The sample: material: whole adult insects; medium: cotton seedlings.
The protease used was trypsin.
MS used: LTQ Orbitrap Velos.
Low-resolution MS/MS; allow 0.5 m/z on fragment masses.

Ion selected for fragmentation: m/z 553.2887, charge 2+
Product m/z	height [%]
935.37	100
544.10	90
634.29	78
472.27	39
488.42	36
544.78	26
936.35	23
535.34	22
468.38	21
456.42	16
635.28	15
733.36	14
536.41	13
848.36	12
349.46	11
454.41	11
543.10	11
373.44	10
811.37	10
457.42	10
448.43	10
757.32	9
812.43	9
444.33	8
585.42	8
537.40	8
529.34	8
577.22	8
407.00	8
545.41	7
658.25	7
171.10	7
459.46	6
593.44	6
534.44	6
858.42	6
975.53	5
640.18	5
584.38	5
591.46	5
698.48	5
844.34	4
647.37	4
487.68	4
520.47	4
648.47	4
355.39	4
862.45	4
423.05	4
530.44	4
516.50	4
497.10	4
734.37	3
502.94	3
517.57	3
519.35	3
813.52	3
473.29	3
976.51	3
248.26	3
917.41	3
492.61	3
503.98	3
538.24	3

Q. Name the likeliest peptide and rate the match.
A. {"AVSDVGEVTTK": "99%"}

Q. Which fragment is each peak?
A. 171.10 (b2), 248.26 (y2), 448.43 (y4), 468.38 (y9^2), 472.27 (b5), 473.29 (b5 isotope), 529.34 (b6), 530.44 (b6 isotope), 544.10 (p-18^2), 577.22 (y5), 634.29 (y6), 635.28 (y6 isotope), 640.18 (b7-18), 658.25 (b7), 733.36 (y7), 734.37 (y7 isotope), 757.32 (b8), 848.36 (y8), 858.42 (b9), 917.41 (y9-18), 935.37 (y9), 936.35 (y9 isotope)